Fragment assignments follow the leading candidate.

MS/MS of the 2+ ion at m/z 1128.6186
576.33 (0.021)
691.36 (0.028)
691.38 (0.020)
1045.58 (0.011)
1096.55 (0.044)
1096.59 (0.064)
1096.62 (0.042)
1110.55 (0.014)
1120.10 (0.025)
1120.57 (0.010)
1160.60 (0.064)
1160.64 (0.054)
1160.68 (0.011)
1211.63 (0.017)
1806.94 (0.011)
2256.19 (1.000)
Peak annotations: 1096.59 (y10); 1211.63 (y11); 576.33 (b2); 691.36 (b3); 1045.58 (b6); 1160.64 (b7); 1120.10 (p-NH3++); 2256.19 (p)
Candidate sequences:
  [iTRAQ8plex]-RDDQILN[Deamidated]VLVTYTASSR - possible

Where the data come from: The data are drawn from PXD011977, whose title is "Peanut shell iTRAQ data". The biological material was derived from Arachis hypogaea. The sample: run type: fraction series; material: shell; extract: high-pH reversed-phase peptide fraction; itraq channels: mixed treatment conditions. Cleavage enzyme: trypsin. Instrument = TripleTOF 5600.